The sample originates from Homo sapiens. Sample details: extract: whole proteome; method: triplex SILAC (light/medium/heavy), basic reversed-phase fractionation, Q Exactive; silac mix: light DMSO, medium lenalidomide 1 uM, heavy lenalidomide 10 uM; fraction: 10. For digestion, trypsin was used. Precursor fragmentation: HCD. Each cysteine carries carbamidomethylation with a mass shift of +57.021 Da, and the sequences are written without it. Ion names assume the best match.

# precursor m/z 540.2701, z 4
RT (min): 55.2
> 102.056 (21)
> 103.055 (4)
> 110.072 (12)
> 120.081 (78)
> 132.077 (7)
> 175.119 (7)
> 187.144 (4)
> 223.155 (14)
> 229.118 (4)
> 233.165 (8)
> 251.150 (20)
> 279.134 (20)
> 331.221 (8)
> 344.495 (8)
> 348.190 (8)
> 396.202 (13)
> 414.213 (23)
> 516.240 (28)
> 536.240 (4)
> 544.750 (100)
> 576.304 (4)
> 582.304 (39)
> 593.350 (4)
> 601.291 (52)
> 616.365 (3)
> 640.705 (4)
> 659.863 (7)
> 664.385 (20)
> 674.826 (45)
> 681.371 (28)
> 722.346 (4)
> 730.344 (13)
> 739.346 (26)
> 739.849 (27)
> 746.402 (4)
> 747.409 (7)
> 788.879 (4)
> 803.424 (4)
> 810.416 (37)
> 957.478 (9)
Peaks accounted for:
y1: 175.119
y2: 331.221
y8^2: 516.240
y8^3: 344.495
y9^2: 544.750
y10^2: 601.291
y11^2: 674.826
y12^2: 739.346
y13^2: 788.879
b2: 251.150
b3: 414.213
b5: 582.304
b6: 681.371
b7: 810.416
b8: 957.478
y9-NH3^2: 536.240
y12-H2O^2: 730.344
b3-H2O: 396.202
a2: 223.155
VE internal: 229.118
immonium E: 102.056
immonium H: 110.072
immonium F: 120.081
y12^2+i: 739.849
Suggested sequence: HIYPAVEFLGPCEQGERR
Chance of being right: 99%
Next best: none in contention
Molecular formula: C95H144N28O28S; Calculated monoisotopic mass: 2157.0426 Da; Bonds covered: 10 of 17; Taxon: Homo sapiens